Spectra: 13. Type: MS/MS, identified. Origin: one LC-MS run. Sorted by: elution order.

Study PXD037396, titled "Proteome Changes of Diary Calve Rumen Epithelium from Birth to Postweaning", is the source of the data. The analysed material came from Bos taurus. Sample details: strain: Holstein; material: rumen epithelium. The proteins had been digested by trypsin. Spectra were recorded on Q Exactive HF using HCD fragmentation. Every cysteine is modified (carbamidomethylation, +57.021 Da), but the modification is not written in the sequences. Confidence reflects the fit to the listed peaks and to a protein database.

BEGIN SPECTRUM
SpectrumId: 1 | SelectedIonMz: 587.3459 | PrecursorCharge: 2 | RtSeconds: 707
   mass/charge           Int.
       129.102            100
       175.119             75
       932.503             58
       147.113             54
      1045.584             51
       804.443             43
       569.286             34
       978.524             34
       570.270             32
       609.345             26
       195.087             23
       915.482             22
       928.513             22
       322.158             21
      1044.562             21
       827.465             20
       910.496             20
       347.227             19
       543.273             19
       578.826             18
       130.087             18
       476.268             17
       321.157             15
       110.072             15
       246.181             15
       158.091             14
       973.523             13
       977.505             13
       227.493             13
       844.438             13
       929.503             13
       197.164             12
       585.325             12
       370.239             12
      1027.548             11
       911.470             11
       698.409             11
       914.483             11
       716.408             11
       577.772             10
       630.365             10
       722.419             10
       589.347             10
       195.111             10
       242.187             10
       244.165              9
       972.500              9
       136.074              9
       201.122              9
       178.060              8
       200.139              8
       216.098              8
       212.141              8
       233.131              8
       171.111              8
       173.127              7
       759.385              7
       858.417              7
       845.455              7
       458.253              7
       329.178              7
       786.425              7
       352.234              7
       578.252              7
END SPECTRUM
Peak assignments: 147.113 y1+, 246.181 y2+, 347.227 y3+, 476.268 y4+, 589.347 y5+, 804.443 y7+, 932.503 y8+, 1045.584 y9+, 242.187 b2+, 370.239 b3+, 585.325 b5+, 698.409 b6+, 827.465 b7+, 928.513 b8+, 129.102 y1-H2O+, 130.087 y1-NH3+, 458.253 y4-H2O+, 786.425 y7-H2O+, 914.483 y8-H2O+, 915.482 y8-NH3+, 352.234 b3-H2O+, 910.496 b8-H2O+, 911.470 b8-NH3+, 578.826 precursor-NH3++, 173.127 internal-TV-CO, 201.122 internal-TV, 216.098 internal-QS, 329.178 internal-LQS
Top candidate: KLQSQIETVK - secure, 99%
Modifications: none
Monoisotopic mass: 1172.6765 Da
Error: +0.6 ppm
Residues the ladder does not order: S4-Q5

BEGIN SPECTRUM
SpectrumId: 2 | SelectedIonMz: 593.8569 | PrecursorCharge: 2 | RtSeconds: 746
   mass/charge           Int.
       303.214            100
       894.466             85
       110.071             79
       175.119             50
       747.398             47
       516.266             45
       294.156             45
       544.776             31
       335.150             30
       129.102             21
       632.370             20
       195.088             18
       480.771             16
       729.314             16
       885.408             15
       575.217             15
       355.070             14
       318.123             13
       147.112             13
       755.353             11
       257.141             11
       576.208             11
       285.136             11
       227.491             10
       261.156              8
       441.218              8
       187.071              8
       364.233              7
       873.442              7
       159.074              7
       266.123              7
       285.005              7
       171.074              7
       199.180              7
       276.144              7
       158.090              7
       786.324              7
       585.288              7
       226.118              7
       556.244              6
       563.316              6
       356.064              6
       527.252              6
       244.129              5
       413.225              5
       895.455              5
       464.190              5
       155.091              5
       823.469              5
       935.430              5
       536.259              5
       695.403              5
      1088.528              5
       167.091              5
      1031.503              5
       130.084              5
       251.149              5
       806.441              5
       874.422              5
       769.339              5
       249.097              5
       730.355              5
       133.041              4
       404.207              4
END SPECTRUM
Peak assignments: 147.112 y1+, 261.156 y2+, 823.469 y7+, 480.771 y8++, 364.233 b3+, 129.102 y1-H2O+, 130.084 y1-NH3+, 244.129 y2-NH3+, 199.180 a2+, 110.071 Imm-H
Top candidate: LLHQALLHNK - probable, 90%
Modifications: none
Monoisotopic mass: 1185.6982 Da
Error: +0.9 ppm
Residues the ladder does not order: Q4-H8

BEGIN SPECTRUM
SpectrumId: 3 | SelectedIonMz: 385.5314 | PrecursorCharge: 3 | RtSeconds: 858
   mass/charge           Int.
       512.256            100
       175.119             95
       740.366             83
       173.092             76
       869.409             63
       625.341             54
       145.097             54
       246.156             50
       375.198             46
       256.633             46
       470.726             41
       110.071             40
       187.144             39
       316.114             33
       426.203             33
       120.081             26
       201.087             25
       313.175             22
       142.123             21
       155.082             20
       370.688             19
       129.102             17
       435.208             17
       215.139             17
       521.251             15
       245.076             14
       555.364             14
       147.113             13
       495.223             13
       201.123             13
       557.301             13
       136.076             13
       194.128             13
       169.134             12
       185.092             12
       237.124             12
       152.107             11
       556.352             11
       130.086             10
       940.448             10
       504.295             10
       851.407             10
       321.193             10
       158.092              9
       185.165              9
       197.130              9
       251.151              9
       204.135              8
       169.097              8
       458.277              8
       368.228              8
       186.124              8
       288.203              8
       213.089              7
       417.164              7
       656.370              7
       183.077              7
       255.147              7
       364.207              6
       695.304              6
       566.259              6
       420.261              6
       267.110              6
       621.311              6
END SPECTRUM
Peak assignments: 175.119 y1+, 246.156 y2+, 375.198 y3+, 512.256 y4+, 256.633 y4++, 625.341 y5+, 313.175 y5++, 740.366 y6+, 370.688 y6++, 869.409 y7+, 435.208 y7++, 940.448 y8+, 470.726 y8++, 521.251 y9++, 215.139 b2+, 158.092 y1-NH3+, 851.407 y7-H2O+, 426.203 y7-H2O++, 197.130 b2-H2O+, 187.144 a2+, 145.097 internal-TA-CO, 155.082 internal-TA-H2O, 173.092 internal-TA, 183.077 internal-AE-H2O, 201.087 internal-AE, 245.076 internal-ED, 251.151 internal-LH, 267.110 internal-HE, 316.114 internal-AED, 417.164 internal-TAED, 495.223 internal-EDLH, 110.071 Imm-H
Top candidate: LTAEDLHEAR - secure, 99%
Modifications: none
Monoisotopic mass: 1153.5728 Da
Error: -0.3 ppm
Residues the ladder does not order: none

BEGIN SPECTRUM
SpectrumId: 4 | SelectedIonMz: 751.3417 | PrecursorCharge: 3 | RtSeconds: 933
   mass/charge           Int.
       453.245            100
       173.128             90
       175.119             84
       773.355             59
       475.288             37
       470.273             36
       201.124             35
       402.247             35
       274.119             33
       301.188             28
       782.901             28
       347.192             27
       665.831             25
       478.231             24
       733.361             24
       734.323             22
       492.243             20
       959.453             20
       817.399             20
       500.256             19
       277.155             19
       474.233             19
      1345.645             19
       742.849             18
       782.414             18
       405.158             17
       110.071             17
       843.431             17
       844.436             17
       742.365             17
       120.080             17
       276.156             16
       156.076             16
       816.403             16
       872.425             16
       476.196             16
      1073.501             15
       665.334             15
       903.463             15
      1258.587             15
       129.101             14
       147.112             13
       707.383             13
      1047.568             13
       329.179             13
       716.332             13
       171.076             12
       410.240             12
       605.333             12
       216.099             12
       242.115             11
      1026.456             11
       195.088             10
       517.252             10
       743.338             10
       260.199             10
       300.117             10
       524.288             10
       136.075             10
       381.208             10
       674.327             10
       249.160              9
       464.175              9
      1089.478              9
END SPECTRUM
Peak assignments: 175.119 y1+, 500.256 y4+, 716.332 y6+, 773.355 y7+, 872.425 y8+, 959.453 y9+, 1073.501 y10+, 1258.587 y12+, 1026.456 y19++, 201.124 b2+, 173.128 a2+, 110.071 Imm-H, 120.080 Imm-F
Top candidate: TVFNSETQSGQNSVGTDTSHR - probable, 90%
Modifications: none
Monoisotopic mass: 2251.0101 Da
Error: -3.0 ppm
Residues the ladder does not order: T1-V2, F3-S9, G10-Q11, T16-D17, T18-H20

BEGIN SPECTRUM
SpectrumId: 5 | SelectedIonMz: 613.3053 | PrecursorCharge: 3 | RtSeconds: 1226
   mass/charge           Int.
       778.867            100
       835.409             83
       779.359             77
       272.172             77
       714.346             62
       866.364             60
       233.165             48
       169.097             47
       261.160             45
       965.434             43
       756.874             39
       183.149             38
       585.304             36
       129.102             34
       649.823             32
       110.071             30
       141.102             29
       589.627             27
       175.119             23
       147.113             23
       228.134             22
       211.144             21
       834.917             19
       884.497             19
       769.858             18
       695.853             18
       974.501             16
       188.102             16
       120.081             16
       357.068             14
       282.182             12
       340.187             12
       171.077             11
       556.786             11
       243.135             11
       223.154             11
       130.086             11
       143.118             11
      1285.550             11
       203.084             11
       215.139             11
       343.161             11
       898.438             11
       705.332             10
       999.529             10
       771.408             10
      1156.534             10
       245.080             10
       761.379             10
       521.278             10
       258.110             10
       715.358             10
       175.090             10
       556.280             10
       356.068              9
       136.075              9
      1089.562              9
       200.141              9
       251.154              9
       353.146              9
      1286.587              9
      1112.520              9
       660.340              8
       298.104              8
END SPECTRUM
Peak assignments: 175.119 y1+, 272.172 y2+, 771.408 y6+, 521.278 y10++, 585.304 y12++, 649.823 y13++, 714.346 y14++, 778.867 y15++, 835.409 y16++, 589.627 y17+++, 169.097 b2+, 282.182 b3+, 769.858 y15-H2O++, 779.359 b8-H2O+, 141.102 a2+, 183.149 internal-PL-CO, 211.144 internal-PL, 215.139 internal-LE-CO, 243.135 internal-LE, 258.110 internal-EGA, 340.187 internal-PLE
Top candidate: APLEEEGAAAGADRVEPR - secure, 99%
Modifications: none
Monoisotopic mass: 1836.8966 Da
Error: -1.4 ppm
Residues the ladder does not order: G7-A8, A9-A12, D13-E16

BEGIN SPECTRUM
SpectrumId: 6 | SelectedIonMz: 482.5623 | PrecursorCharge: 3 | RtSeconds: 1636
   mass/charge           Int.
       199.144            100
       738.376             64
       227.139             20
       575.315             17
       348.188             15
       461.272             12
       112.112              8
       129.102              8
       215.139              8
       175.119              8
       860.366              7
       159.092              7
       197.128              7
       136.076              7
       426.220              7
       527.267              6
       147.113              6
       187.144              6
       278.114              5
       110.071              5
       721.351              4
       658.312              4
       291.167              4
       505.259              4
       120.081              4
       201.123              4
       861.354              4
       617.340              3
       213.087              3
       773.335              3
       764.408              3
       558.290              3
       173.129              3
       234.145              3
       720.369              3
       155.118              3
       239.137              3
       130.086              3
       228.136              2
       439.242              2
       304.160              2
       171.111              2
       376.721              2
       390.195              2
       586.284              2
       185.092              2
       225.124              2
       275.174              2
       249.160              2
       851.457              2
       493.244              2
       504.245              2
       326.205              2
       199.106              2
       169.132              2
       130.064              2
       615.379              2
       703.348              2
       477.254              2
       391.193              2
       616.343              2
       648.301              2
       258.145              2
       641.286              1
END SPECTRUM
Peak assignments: 175.119 y1+, 426.220 y4+, 527.267 y5+, 658.312 y6+, 773.335 y7+, 860.366 y8+, 641.286 y6-NH3+, 225.124 b2-H2O+, 215.139 a2+, 110.071 Imm-H
Top candidate: ELETLSDMTGGHR - probable, 90%
Modifications: none
Monoisotopic mass: 1444.6616 Da
Error: +2.4 ppm
Residues the ladder does not order: E1-L5, G10-H12

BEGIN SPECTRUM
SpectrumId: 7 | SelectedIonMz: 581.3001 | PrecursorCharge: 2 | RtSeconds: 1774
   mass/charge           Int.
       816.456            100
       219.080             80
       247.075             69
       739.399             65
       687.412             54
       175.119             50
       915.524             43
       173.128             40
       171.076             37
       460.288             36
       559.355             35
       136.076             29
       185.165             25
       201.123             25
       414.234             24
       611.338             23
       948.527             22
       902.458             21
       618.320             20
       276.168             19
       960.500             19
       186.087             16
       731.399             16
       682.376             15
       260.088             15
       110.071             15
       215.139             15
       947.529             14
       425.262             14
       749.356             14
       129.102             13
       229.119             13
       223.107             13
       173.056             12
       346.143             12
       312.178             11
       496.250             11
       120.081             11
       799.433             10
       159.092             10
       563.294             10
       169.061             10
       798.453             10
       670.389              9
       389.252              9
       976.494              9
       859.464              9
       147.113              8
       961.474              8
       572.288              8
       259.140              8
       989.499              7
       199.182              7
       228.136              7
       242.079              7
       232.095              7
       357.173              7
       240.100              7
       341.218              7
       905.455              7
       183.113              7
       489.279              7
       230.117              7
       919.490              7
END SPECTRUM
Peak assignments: 175.119 y1+, 276.168 y2+, 389.252 y3+, 460.288 y4+, 559.355 y5+, 687.412 y6+, 816.456 y7+, 915.524 y8+, 247.075 b2+, 346.143 b3+, 259.140 y2-NH3+, 670.389 y6-NH3+, 798.453 y7-H2O+, 799.433 y7-NH3+, 219.080 a2+, 201.123 internal-VE-CO, 215.139 internal-IT, 228.136 internal-QV, 229.119 internal-VE
Top candidate: DMVEQVAITR - secure, 99%
Modifications: none
Monoisotopic mass: 1160.5860 Da
Error: -0.3 ppm
Residues the ladder does not order: D1-M2
Another precursor seems to contribute: DGSYGAWLHR [z=2] - 173.056 b2+, 260.088 b3+, 312.178 y2+, 425.262 y3+, 611.338 y4+, 682.376 y5+, 739.399 y6+, 902.458 y7+, 989.499 y8+

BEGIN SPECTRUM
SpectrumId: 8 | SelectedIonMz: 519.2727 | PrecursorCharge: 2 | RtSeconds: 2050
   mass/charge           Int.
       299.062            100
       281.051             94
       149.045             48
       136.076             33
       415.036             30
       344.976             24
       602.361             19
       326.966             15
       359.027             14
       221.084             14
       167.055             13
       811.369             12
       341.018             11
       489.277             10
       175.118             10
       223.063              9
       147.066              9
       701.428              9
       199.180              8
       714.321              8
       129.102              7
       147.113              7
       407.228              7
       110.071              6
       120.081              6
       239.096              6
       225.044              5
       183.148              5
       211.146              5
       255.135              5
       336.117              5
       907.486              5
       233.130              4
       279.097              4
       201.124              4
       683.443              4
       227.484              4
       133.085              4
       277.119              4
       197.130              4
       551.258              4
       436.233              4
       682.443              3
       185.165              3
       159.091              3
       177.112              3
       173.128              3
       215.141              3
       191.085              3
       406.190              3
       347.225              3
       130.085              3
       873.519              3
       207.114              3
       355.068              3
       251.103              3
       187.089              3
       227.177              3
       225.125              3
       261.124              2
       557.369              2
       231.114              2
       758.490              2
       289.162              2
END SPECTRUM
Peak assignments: 175.118 y1+, 289.162 y2+, 436.233 y3+, 551.258 y4+, 714.321 y5+, 811.369 y6+, 406.190 y6++, 227.177 b2+, 199.180 a2+, 120.081 Imm-F, 136.076 Imm-Y
Top candidate: IIPYDFNR - probable, 90%
Modifications: none
Monoisotopic mass: 1036.5342 Da
Error: -3.2 ppm
Residues the ladder does not order: none

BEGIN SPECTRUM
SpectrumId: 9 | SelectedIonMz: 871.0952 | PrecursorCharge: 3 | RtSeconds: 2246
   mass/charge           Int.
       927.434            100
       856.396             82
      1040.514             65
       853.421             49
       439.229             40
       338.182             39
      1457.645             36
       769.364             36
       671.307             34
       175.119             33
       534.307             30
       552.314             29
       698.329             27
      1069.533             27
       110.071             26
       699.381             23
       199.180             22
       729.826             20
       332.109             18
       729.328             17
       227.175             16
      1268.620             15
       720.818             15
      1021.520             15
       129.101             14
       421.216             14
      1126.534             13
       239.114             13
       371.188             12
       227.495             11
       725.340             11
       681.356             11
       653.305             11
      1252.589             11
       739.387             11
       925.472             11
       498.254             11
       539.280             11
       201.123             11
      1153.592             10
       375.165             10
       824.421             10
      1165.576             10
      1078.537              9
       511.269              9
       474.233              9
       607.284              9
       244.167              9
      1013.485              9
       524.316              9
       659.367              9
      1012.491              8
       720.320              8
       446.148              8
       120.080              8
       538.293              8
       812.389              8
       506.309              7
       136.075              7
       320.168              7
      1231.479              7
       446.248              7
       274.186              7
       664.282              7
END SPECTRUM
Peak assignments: 175.119 y1+, 498.254 y3+, 739.387 y6+, 1021.520 y9+, 511.269 y9++, 1078.537 y10+, 1165.576 y11+, 1252.589 y12+, 1069.533 y20++, 375.165 b3+, 474.233 b4+, 725.340 y14-H2O++, 853.421 y16-H2O++, 1012.491 y19-NH3++, 110.071 Imm-H, 120.080 Imm-F
Top candidate: MKDVPGFLQQSQSSGPGQAAVWHR - probable, 90%
Modifications: none
Monoisotopic mass: 2610.2761 Da
Error: -4.7 ppm
Residues the ladder does not order: M1-D3, P5-Q12, P16-Q18, A19-V21, W22-H23
Another precursor seems to contribute: LLTSHTGNTSNSEDILASACYTVR [z=3] - 227.175 b2+, 274.186 y2+, 538.293 y4+, 769.364 y6+, 824.421 b8+, 1040.514 y9+, 1126.534 b11+, 1153.592 y10+, 1268.620 y11+, 1457.645 b14+

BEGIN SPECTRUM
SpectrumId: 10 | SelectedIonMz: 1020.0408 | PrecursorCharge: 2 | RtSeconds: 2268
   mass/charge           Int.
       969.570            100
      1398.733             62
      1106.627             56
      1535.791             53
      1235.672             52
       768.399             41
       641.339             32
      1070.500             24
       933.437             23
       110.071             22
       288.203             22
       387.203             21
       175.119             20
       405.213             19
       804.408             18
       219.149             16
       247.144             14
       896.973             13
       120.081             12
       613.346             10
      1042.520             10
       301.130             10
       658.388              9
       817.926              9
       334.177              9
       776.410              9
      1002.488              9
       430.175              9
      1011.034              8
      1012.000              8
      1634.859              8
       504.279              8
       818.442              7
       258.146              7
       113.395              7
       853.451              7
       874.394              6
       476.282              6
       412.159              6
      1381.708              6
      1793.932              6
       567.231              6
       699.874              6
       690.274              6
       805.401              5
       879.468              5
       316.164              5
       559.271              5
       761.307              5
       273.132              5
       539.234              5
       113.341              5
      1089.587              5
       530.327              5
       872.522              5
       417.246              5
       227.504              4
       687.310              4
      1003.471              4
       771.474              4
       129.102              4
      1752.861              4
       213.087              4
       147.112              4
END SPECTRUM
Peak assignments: 175.119 y1+, 288.203 y2+, 417.246 y3+, 530.327 y4+, 658.388 y5+, 771.474 y6+, 872.522 y7+, 969.570 y8+, 1106.627 y9+, 1235.672 y10+, 1398.733 y11+, 699.874 y11++, 1535.791 y12+, 768.399 y12++, 1634.859 y13+, 817.926 y13++, 853.451 y14++, 896.973 y15++, 247.144 b2+, 334.177 b3+, 405.213 b4+, 504.279 b5+, 641.339 b6+, 804.408 b7+, 933.437 b8+, 1070.500 b9+, 1381.708 b12+, 476.282 y8-H2O++, 1089.587 y9-NH3+, 316.164 b3-H2O+, 387.203 b4-H2O+, 219.149 a2+, 613.346 a6+, 776.410 a7+, 1011.034 precursor-H2O++, 258.146 internal-VSA, 273.132 internal-HY-CO, 301.130 internal-HY, 412.159 internal-HYE-H2O, 430.175 internal-HYE, 567.231 internal-HYEH, 110.071 Imm-H, 120.081 Imm-F
Top candidate: FVSAVHYEHPTIQIELR - secure, 99%
Modifications: none
Monoisotopic mass: 2038.0636 Da
Error: +1.7 ppm
Residues the ladder does not order: F1-V2

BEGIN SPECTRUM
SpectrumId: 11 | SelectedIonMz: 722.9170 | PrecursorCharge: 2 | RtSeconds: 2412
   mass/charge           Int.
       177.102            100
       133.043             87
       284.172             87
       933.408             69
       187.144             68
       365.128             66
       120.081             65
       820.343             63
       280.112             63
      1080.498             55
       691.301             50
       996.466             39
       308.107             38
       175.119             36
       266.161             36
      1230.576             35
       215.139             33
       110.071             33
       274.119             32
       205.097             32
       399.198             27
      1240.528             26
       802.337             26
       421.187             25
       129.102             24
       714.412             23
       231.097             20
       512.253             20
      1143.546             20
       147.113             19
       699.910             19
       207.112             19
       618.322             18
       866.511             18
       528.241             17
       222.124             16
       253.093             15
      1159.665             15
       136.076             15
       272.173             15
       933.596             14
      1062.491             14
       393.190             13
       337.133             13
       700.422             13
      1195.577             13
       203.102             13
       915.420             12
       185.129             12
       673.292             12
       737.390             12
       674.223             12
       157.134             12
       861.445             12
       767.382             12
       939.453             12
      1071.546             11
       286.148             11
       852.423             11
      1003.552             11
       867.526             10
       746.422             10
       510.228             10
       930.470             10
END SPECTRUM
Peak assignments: 175.119 y1+, 933.596 y9+, 1159.665 y11+, 286.148 b2+, 512.253 b4+, 1003.552 b9+, 714.412 precursor-NH3++
Top candidate: REPEPPLAIPGLR - probable, 90%
Modifications: none
Monoisotopic mass: 1443.8198 Da
Error: -0.2 ppm
Residues the ladder does not order: R1-E2, P3-E4, P5-I9, P10-L12
Another precursor seems to contribute: GFCFLEYEDHK [z=2] - 147.113 y1+, 205.097 b2+, 284.172 y2+, 365.128 b3+, 399.198 y3+, 528.241 y4+, 691.301 y5+, 820.343 y6+, 1080.498 y8+, 1240.528 y9+

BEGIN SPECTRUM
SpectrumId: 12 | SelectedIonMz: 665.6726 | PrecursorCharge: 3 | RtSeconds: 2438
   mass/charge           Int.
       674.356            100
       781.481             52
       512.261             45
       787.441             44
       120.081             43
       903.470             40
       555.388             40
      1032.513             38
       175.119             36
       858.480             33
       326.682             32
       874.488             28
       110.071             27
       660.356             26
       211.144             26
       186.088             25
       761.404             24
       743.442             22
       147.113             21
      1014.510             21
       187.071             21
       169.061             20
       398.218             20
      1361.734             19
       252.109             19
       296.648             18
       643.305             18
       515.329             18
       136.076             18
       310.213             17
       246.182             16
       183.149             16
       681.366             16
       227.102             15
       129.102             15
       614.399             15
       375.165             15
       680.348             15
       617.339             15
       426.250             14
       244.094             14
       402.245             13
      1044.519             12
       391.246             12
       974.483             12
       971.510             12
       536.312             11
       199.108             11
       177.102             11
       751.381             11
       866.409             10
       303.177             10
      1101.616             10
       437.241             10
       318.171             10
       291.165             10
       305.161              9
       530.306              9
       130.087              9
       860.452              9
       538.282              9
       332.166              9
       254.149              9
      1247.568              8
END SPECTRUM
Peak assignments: 175.119 y1+, 426.250 y4+, 660.356 y6+, 761.404 y7+, 874.488 y8+, 1101.616 y10+, 1361.734 y12+, 681.366 y12++, 186.088 b2+, 169.061 b2-NH3+, 375.165 internal-PYN, 110.071 Imm-H, 136.076 Imm-Y
Top candidate: GQEGYVPYNILTPHPGPR - probable, 90%
Modifications: none
Monoisotopic mass: 1994.0010 Da
Error: -2.5 ppm
Residues the ladder does not order: G1-Q2, E3-V6, P7-Y8, N9-I10, P13-H14, P15-P17

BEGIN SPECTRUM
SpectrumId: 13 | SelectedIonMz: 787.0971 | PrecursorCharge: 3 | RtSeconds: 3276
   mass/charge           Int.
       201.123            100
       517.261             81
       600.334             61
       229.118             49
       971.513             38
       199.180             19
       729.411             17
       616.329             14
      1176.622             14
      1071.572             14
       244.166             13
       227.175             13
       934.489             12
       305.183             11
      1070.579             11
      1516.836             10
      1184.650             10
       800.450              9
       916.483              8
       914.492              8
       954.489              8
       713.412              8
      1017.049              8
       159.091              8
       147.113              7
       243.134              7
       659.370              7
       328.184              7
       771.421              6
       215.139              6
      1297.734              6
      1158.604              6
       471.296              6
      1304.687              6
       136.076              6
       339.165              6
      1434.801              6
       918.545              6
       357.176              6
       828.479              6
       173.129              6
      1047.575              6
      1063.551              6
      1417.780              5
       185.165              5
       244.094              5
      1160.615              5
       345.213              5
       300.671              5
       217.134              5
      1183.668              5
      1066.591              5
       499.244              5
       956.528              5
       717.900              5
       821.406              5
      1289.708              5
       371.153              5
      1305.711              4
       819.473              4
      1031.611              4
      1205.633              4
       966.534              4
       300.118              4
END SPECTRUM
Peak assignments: 147.113 y1+, 244.166 y2+, 345.213 y3+, 600.334 y6+, 300.671 y6++, 713.412 y7+, 800.450 y8+, 914.492 y9+, 971.513 y10+, 1070.579 y11+, 1183.668 y12+, 916.483 y17++, 227.175 b2+, 771.421 b7+, 934.489 b8+, 1047.575 b9+, 1176.622 b10+, 1289.708 b11+, 328.184 y3-NH3+, 954.489 y10-NH3+, 1158.604 b10-H2O+, 199.180 a2+, 357.176 internal-LDQ, 136.076 Imm-Y
Top candidate: ILTSLDQYLELVGNSLPGTTPK - secure, 99%
Modifications: none
Monoisotopic mass: 2358.2682 Da
Error: +0.5 ppm
Residues the ladder does not order: T3-L5, D6-Q7, P17-T19